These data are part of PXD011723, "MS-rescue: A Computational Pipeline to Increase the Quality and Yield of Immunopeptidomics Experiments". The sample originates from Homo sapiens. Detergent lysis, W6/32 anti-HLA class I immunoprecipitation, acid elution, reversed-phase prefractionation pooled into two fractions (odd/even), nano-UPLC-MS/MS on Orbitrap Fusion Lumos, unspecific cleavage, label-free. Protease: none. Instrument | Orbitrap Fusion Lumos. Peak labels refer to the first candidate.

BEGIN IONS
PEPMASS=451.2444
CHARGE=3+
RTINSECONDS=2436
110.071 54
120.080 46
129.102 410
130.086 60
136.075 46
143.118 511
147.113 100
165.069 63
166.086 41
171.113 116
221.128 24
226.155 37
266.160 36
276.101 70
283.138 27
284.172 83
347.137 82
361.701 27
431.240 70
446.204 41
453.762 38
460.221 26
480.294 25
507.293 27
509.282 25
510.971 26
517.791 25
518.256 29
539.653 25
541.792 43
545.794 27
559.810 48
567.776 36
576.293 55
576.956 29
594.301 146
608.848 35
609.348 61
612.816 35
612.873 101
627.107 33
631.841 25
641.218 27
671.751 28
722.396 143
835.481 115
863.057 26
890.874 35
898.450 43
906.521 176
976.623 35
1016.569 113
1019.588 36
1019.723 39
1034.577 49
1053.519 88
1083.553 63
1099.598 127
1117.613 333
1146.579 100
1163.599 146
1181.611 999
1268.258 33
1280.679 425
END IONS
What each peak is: y1 147.113; y2 284.172; y3 431.240; y4 594.301; y5 722.396; y5^2+ 361.701; y6 835.481; y7 906.521; y7^2+ 453.762; y8 1034.577; y8^2+ 517.791; y9 1181.611; y10 1280.679; b2 171.113; b4 446.204; y1-18 129.102; y1-17 130.086; y2-18 266.160; y4-18 576.293; y8-17^2+ 509.282; y9-64 1117.613; a2 143.118; int. M[Oxidation]Q 276.101; int. M[Oxidation]QA 347.137; int. M[Oxidation]QAL 460.221; imm H 110.071; imm F 120.080; imm Y 136.075
Likeliest peptide: AVM[Oxidation]QALKYFHK (99%)
Chemical formula: C63H98N16O15S | Calculated mass: 1350.7118 Da | Mass error: -0.3 ppm | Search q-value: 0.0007 | Organism: Homo sapiens | Precursor neutral mass: 1350.711 Da | Residues the ladder does not order: none